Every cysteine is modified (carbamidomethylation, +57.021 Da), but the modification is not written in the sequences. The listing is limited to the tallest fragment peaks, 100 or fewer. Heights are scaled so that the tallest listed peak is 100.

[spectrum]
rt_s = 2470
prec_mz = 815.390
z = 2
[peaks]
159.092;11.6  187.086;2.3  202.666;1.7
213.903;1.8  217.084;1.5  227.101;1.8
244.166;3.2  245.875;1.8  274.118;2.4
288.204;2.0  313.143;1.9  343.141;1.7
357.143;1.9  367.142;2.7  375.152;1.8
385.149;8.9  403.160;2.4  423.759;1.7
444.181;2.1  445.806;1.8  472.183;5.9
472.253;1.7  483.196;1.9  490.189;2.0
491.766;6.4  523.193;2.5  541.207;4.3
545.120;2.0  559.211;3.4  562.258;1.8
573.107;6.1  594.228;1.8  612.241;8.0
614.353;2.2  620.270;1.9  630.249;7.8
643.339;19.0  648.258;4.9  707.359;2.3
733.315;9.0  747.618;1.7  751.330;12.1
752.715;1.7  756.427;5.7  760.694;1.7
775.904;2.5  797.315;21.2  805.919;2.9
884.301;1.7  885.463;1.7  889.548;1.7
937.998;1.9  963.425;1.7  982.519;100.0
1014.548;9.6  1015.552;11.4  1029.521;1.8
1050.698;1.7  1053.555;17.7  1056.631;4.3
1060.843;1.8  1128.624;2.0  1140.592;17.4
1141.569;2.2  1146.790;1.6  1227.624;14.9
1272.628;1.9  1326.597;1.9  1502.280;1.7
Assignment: ESWSSAPELPEELR
Confidence: near certain
Other contenders: nothing close
PTMs: none
Formula: C71H108N18O26
Calculated mass: 1628.7682 Da
Bond coverage: 9 of 13
Neutral mass: 1628.765 Da
Residues whose order the peaks leave open: E1-S2, P10-E12, L13-R14
Annotated peaks: y2 at 288.204; y5 at 643.339; y6 at 756.427; y7 at 885.463; y8 at 982.519; y8²⁺ at 491.766; y9 at 1053.555; y10 at 1140.592; y11 at 1227.624; y12²⁺ at 707.359; b2 at 217.084; b3 at 403.160; b4 at 490.189; b6 at 648.258; b3-H2O at 385.149; b4-H2O at 472.183; b5-H2O at 559.211; b6-H2O at 630.249; a6 at 620.270; internal-PE at 227.101; internal-SW at 274.118; imm W at 159.092

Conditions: The sample: run type: standard. Fragmentation = HCD. Sample: chemically synthesised peptides.